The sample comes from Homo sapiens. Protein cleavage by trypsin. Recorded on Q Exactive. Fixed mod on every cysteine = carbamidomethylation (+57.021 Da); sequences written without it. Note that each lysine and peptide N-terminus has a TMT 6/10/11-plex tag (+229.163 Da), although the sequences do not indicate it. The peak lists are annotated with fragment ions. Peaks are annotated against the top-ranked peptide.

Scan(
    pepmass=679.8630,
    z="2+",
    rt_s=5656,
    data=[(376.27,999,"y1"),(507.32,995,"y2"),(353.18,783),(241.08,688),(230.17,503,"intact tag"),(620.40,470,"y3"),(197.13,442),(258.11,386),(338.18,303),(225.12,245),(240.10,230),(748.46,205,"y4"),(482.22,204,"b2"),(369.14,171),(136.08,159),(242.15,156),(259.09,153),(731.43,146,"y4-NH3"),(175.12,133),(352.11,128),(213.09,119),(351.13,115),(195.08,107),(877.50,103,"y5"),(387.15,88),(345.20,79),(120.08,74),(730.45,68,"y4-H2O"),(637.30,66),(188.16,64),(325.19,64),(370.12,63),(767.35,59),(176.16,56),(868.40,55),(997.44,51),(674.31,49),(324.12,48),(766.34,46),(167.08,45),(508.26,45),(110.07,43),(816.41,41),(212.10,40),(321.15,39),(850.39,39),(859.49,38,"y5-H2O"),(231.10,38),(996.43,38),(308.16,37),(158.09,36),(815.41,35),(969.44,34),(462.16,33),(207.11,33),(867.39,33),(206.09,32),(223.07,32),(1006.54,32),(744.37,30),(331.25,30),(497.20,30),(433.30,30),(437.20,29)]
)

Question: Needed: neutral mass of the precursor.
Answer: Neutral mass: 1357.711 Da; formula: (m/z − 1.00728) × 2.

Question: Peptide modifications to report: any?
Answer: Yes: phosphorylation on T2.

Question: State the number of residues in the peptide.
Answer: 7 residues long.

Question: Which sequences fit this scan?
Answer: AT(+79.97)EQLMK, probability 0.99

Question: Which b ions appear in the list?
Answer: b2.